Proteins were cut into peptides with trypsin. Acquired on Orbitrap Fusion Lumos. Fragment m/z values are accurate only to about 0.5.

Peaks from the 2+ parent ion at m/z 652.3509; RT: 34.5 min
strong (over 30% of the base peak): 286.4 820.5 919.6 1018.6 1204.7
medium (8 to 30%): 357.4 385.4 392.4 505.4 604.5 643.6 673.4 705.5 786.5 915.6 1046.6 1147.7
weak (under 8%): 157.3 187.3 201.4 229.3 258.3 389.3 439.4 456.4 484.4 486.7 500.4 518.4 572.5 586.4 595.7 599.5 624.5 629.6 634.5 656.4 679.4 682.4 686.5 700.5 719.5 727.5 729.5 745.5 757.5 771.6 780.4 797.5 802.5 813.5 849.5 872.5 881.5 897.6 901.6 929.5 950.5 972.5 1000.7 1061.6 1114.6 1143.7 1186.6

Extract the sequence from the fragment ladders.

Precursor: m/z 652.3509; charge: 2+; neutral mass: 1302.687 Da.

Series: y; read from: C-terminus; start: water plus a proton (19.018):
y? 392.4: +373.4 = a gap (residues unknown)
y? 505.4: +113.0 = L/I
y? 604.5: +99.1 = V
y? 705.5: +101.0 = T
y? 820.5: +115.0 = D
y? 919.6: +99.1 = V
y? 1018.6: +99.0 = V
y? 1147.7: +129.1 = E
y? 1204.7: +57.0 = G
Last y -> MH+ (whole peptide): 99.0 = V

b series, reading in from the N-terminus, initial value a proton (1.007):
b? 157.3: +156.3 = tentatively R, or G + V, order unknown
b? 286.4: +129.1 = E
b? 385.4: +99.0 = V
b? 484.4: +99.0 = V
b? 599.5: +115.1 = D
b? 700.5: +101.0 = T

Together the steps give VGEVVDTVL[373.4 Da], with each open stretch written as its mass. Read L as L or I.

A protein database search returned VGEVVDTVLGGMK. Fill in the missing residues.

The gap of 373.4 is GGMK, calculated 373.178.
Peptide mass: 1302.685 Da (calculated).

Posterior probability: 99%
Fragment assignments: y4+ 392.4, y5+ 505.4, y6+ 604.5, y7+ 705.5, y8+ 820.5, y9+ 919.6, y10+ 1018.6, y11+ 1147.7, y12+ 1204.7, b2+ 157.3, b3+ 286.4, b4+ 385.4, b5+ 484.4, b6+ 599.5, b7+ 700.5, y6-H2O+ 586.4, y8-H2O+ 802.5, y9-H2O+ 901.6, y10-H2O+ 1000.7, y12-H2O+ 1186.6, b7-H2O+ 682.4, a3+ 258.3, a4+ 357.4, a5+ 456.4, prec-H2O++ 643.6